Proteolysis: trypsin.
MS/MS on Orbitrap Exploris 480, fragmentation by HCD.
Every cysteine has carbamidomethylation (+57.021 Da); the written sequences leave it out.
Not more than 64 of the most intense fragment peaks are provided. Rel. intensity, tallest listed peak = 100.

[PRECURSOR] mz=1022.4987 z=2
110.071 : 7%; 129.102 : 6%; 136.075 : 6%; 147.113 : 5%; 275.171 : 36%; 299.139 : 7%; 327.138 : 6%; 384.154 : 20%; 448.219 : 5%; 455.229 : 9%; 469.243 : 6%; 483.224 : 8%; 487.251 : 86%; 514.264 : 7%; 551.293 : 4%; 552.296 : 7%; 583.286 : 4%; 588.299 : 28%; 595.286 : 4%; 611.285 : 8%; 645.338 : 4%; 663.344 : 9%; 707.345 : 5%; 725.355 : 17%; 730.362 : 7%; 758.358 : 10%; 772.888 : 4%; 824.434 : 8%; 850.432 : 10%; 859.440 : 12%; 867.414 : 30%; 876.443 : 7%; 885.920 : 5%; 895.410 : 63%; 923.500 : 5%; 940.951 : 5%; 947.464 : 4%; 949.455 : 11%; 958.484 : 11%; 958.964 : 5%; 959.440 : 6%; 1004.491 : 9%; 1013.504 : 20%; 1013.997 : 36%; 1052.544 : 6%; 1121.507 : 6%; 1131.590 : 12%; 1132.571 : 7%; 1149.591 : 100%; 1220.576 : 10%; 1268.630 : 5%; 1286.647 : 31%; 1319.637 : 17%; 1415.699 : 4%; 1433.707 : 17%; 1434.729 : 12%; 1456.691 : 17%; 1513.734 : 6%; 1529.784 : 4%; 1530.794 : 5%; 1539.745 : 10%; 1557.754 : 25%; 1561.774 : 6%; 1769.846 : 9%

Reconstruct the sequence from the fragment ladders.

The precursor at m/z 1022.4987 with charge 2+ has a neutral mass of 2042.983 Da.

y-ion ladder, read starting at the C-terminus, from H2O plus a proton (19.018):
y1 147.113: +128.095 = K
y? 275.171: +128.058 = a gap, perhaps Q, or A + G
y? 487.251: +212.080 = a gap, perhaps D + P
y? 588.299: +101.048 = T
y? 725.355: +137.056 = H
y? 824.434: +99.079 = V
y? 923.500: +99.066 = V
y? 1052.544: +129.044 = E
y? 1149.591: +97.047 = P
y? 1286.647: +137.056 = H
y? 1433.707: +147.060 = F
y? 1561.774: +128.067 = Q
MH+ minus the last y ion: 482.22 = a gap of unknown composition

The b-ion series, read from the N-terminus, with a start of 1.007 (one proton):
b2 327.138: +326.131 = tentatively Y + Y
b3 384.154: +57.016 = G
b4 483.224: +99.070 = V
b5 611.285: +128.061 = Q
b6 758.358: +147.073 = F
b7 895.410: +137.052 = H
b9 1121.507: +226.097 = a gap, perhaps E + P
b10 1220.576: +99.069 = V
b11 1319.637: +99.061 = V
b12 1456.691: +137.054 = H
b13 1557.754: +101.063 = T
b15 1769.846: +212.092 = a gap, perhaps D + P
(MH+ - H2O) less the final b ion: 256.13 = a gap, perhaps K + Q, or Q + Q

Partial sequence: (326.131 Da)GVQFHPEVVHT(212.092 Da)(128.058 Da)K.

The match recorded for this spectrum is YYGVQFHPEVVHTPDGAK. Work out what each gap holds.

326.131 = YY (calculated 326.127)
212.092 = PD (calculated 212.080)
128.058 = GA (calculated 128.059)
The whole peptide comes to 2042.985 Da, against 2042.983 measured.

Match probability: 99%
Fragment annotation: 1149.591 is y11, 487.251 is y5, 895.410 is b7, 1013.997 is parent-NH3^2, 275.171 is y3, 1286.647 is y12, 867.414 is a7, 588.299 is y6, 1557.754 is b13, 1013.504 is parent-H2O^2, 384.154 is b3, 1319.637 is b11, 1433.707 is y13, 1456.691 is b12, 725.355 is y7, 859.440 is y16^2, 1131.590 is y11-H2O, 949.455 is b17^2, 1539.745 is b13-H2O, 758.358 is b6, 1220.576 is b10, 850.432 is y16-H2O^2, 1769.846 is b15, 455.229 is a4, 663.344 is int(PEVVHT), 824.434 is y8, 611.285 is b5, 483.224 is b4, 299.139 is a2, 1132.571 is y11-NH3, 110.071 is H immonium, 327.138 is b2, 1052.544 is y10, 129.102 is y1-H2O, 469.243 is y5-H2O, 136.075 is Y immonium, 1561.774 is y14, 1121.507 is b9, 147.113 is y1, 707.345 is y7-H2O, 923.500 is y9, 448.219 is int(YGVQ), 940.951 is y17^2, 1268.630 is y12-H2O, 1415.699 is y13-H2O, 772.888 is y14-NH3^2, 583.286 is a5